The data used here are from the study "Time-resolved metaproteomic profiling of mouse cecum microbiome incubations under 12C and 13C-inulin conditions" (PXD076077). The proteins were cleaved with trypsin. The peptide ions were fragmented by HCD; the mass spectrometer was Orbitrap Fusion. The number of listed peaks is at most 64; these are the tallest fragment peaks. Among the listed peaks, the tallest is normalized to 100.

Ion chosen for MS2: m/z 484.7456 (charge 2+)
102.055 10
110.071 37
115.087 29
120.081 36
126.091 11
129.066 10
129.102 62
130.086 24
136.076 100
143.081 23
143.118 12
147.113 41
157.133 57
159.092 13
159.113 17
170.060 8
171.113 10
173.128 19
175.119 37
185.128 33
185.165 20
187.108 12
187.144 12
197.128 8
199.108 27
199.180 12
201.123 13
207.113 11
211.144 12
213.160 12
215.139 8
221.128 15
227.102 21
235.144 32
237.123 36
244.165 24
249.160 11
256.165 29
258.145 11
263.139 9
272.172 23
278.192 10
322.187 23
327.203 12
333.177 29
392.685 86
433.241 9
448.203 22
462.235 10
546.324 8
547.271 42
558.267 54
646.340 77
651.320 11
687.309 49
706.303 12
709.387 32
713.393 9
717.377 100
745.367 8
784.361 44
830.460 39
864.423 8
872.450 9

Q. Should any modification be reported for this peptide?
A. No, none.

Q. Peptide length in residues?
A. Its length is 8 residues.

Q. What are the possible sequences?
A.
1. LAPEGYYR, 95%

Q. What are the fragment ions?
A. 175.119: y1; 558.267: y4; 687.309: y5; 784.361: y6; 392.685: y6^2; 185.128: b2; 157.133: a2; 102.055: immonium E; 136.076: immonium Y

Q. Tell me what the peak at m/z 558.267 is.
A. The m/z 558.267 peak is y4, meaning the last 4 residues (GYYR), charge 1+.

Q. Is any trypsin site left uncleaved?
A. Zero.